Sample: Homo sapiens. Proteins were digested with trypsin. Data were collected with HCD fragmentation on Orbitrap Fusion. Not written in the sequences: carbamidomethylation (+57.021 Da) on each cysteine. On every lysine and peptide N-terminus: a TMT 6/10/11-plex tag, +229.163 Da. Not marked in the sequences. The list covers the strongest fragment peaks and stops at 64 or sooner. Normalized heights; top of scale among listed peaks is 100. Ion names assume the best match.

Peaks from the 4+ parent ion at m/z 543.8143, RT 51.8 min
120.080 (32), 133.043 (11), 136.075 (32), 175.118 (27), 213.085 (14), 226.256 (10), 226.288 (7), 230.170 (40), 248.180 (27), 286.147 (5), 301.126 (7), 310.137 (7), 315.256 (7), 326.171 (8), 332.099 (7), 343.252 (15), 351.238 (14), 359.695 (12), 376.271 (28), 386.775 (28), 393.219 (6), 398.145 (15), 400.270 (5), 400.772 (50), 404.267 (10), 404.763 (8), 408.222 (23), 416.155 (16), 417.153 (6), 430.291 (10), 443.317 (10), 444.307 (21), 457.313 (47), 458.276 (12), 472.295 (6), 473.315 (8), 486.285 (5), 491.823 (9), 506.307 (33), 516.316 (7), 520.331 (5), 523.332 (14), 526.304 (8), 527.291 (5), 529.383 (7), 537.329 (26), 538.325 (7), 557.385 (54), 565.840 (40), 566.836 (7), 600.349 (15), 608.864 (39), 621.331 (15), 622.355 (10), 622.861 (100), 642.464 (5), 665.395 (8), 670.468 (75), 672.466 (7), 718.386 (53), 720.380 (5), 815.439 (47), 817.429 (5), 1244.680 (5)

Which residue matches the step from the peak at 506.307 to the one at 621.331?
Observed 115.024, residue mass 115.027, matched to aspartate (D).

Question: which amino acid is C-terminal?
Arginine (R)

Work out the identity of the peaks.
* 175.12 = y1
* 393.22 = y3
* 506.31 = y4
* 621.33 = y5
* 718.39 = y6
* 359.70 = y6++
* 815.44 = y7
* 408.22 = y7++
* 351.24 = b2++
* 400.77 = b3++
* 457.31 = b4++
* 537.33 = b5++
* 565.84 = b6++
* 622.86 = b7++
* 213.09 = internal PD
* 310.14 = internal PPD
* 326.17 = internal PDL
* 332.10 = internal CGN
* 120.08 = immonium F
* 133.04 = immonium C(cam)
* 230.17 = intact tag

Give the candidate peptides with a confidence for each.
KNVLCGNIPPDLFAR (prob. 0.99)

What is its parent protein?
Transcription elongation factor A protein 1 (TCEA1, P23193), residues 208 to 222.

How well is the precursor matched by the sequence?
Against the calculated m/z of 543.8145, the error is -0.5 ppm.